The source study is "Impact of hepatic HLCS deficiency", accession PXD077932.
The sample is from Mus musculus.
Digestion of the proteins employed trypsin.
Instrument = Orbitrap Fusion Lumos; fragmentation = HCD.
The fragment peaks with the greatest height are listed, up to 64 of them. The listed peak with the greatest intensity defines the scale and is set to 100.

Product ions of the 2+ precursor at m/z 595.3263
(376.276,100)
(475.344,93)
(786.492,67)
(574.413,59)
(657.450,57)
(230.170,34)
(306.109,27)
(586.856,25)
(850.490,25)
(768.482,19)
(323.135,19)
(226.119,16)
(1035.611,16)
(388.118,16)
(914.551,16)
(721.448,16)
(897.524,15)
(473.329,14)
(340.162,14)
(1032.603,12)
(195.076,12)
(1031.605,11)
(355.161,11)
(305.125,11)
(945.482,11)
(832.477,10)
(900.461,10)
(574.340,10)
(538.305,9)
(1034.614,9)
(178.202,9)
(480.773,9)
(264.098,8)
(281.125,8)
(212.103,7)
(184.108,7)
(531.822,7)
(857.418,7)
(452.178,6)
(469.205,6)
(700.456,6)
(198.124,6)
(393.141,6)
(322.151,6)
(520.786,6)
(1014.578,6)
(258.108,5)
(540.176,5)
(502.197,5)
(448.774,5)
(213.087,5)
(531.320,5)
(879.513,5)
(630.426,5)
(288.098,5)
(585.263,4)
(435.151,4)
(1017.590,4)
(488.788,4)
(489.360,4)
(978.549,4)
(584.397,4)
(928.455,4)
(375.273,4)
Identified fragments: {"376.28": "y1", "475.34": "y2", "574.41": "y3", "721.45": "y4", "850.49": "y5", "978.55": "y6", "538.31": "y7(2+)", "212.10": "b2", "340.16": "b3", "469.21": "b4", "657.45": "y4-CH4SO", "786.49": "y5-CH4SO", "832.48": "y5-H2O", "914.55": "y6-CH4SO", "480.77": "y6-H2O(2+)", "195.08": "b2-NH3", "322.15": "b3-H2O", "323.14": "b3-NH3", "452.18": "b4-NH3", "184.11": "a2", "198.12": "int(PQ-CO)", "226.12": "int(PQ)", "258.11": "int(QE)", "355.16": "int(PQE)", "502.20": "int(PQEM[+15.9949])", "230.17": "intact tag"}
Putative peptide: NPQEM[+15.9949]VVK[+229.1629], probability 99%
Mods: oxidation on M5 and a TMT 6/10/11-plex tag on K8; Chemical formula: C48[13C]4H89N12[15N]O16S; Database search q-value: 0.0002; Protein's organism: Mus musculus; Stretches of unproven order: none